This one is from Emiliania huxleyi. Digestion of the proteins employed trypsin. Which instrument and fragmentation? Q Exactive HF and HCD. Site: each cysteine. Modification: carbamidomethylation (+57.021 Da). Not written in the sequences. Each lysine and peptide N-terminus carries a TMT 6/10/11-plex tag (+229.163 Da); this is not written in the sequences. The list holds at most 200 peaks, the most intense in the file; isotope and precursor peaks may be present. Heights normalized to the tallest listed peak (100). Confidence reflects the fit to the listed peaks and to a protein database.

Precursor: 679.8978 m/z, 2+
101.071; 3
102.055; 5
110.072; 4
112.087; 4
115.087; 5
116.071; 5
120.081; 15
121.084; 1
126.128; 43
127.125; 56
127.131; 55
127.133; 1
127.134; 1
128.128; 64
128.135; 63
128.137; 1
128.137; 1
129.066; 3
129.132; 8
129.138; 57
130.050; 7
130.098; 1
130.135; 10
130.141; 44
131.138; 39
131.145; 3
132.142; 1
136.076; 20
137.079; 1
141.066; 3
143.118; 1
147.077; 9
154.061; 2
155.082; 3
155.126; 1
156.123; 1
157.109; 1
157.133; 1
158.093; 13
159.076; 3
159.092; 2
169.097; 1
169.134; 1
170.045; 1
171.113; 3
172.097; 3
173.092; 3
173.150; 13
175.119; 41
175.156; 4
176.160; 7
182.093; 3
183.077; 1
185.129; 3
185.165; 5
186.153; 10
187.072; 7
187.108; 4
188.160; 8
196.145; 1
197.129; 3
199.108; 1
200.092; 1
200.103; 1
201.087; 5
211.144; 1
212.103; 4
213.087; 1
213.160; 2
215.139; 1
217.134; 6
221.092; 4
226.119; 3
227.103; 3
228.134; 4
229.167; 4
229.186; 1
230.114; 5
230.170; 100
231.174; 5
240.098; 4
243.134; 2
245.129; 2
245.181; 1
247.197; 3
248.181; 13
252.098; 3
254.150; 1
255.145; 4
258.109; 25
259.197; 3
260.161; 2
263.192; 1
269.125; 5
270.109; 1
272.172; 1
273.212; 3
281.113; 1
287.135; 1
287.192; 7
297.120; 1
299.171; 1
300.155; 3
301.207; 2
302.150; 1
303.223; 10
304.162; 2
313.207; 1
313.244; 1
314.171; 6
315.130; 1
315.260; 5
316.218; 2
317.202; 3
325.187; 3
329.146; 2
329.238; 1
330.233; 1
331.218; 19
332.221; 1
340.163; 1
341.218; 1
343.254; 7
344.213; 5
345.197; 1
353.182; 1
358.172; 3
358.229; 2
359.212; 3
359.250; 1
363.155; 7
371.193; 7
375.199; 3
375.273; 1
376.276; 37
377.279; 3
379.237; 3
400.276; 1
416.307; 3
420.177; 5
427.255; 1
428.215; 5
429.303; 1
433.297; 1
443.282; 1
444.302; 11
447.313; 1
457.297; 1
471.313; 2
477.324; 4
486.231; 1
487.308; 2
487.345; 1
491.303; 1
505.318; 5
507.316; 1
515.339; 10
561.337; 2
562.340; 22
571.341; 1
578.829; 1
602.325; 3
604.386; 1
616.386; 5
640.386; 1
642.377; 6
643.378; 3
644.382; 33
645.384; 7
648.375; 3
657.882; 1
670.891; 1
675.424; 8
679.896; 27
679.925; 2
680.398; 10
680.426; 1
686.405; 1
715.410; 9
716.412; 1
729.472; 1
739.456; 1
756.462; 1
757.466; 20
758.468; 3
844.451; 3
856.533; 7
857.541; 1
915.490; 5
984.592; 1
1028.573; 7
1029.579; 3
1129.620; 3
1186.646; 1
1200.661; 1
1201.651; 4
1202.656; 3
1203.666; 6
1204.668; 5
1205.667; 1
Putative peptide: TLAELVQAER
Est. probability: 99%
Theoretical neutral mass: 1357.7768 Da | Precursor mass error: +3.1 ppm | Intensity explained: 62% | Protein match: enoyl-[acyl-carrier-protein] reductase (EMIHUDRAFT_451950, R1BTJ0) | Position in protein: 498-507 | Taxon: Emiliania huxleyi | Order not fixed by the main ion series: none
Ions assigned:
| m/z | ion |
|---|---|
| 101.071 | immonium Q |
| 102.055 | immonium E |
| 112.087 | immonium R-NH3 |
| 126.128 | reporter |
| 127.125 | reporter |
| 127.131 | reporter |
| 127.133 | reporter |
| 127.134 | reporter |
| 128.128 | reporter |
| 128.135 | reporter |
| 128.137 | reporter |
| 128.137 | reporter |
| 129.132 | reporter |
| 129.138 | reporter |
| 130.135 | reporter |
| 130.141 | reporter |
| 131.138 | reporter |
| 131.145 | reporter |
| 132.142 | reporter isotope |
| 157.109 | y1-H2O |
| 158.093 | y1-NH3 |
| 175.119 | y1 |
| 230.170 | cleaved tag |
| 231.174 | cleaved tag isotope |
| 287.135 | y2-NH3 |
| 299.171 | internal-VQA |
| 303.223 | a1 |
| 304.162 | y2 |
| 314.171 | internal-LAE |
| 329.146 | internal-QAE |
| 331.218 | b1 |
| 332.221 | b1 isotope |
| 341.218 | internal-LVQ |
| 358.172 | y3-NH3 |
| 375.199 | y3 |
| 416.307 | a2 |
| 427.255 | internal-LAEL |
| 428.215 | internal-VQAE |
| 444.302 | b2 |
| 486.231 | y4-NH3 |
| 487.345 | a3 |
| 515.339 | b3 |
| 602.325 | y5 |
| 616.386 | a4 |
| 644.382 | b4 |
| 645.384 | b4 isotope |
| 670.891 | p-H2O 2+ |
| 679.896 | p 2+ |
| 680.398 | p 2+ isotope |
| 715.410 | y6 |
| 716.412 | y6 isotope |
| 729.472 | a5 |
| 739.456 | b5-H2O |
| 757.466 | b5 |
| 758.468 | b5 isotope |
| 844.451 | y7 |
| 856.533 | b6 |
| 857.541 | b6 isotope |
| 915.490 | y8 |
| 984.592 | b7 |
| 1028.573 | y9 |
| 1029.579 | y9 isotope |